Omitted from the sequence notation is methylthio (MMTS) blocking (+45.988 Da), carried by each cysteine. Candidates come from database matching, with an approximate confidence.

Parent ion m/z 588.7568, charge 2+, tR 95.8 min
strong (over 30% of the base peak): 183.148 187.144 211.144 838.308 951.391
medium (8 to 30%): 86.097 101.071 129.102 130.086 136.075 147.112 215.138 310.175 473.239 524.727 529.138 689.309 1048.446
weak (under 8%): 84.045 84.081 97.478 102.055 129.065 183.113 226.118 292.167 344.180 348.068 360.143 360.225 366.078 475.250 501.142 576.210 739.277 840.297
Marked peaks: 147.112 is y1, 310.175 is y2, 473.239 is y3, 689.309 is y5, 838.308 is y6, 951.391 is y7, 1048.446 is y8, 524.727 is y8 2+, 129.065 is b2, 226.118 is b3, 129.102 is y1-H2O, 130.086 is y1-NH3, 292.167 is y2-H2O, 101.071 is a2, 183.148 is int PI-CO, 211.144 is int PI, 348.068 is int CSE-H2O, 360.143 is int PIC, 366.078 is int CSE, 529.138 is int CSEY, 576.210 is int PICSE, 739.277 is int PICSEY, 84.045 is imm(E-H2O), 84.081 is imm(K-NH3), 86.097 is imm(L/I), 102.055 is imm(E), 136.075 is imm(Y)
Peptide call: GAPICSEYYK (confidence 0.99)
Chemical formula: C52H77N11O16S2
Calculated monoisotopic mass: 1175.4991 Da
Explained intensity: 85%
Backbone bonds with an ion: 7 of 9
From protein: Long-chain-fatty-acid--CoA ligase 4 (FAA4, P47912)
Position in protein: 506-515
Species: Saccharomyces cerevisiae
Measured neutral mass: 1175.499 Da
Residues the ladder does not order: G1-A2, S6-E7

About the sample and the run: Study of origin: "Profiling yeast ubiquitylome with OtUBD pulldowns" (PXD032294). Sampled organism(s): Saccharomyces cerevisiae. Recorded for this sample: material: whole cell lysate, affinity pulldown eluate; medium: YPD; time: mid-exponential phase. Digested with trypsin. MS/MS acquired on Q Exactive.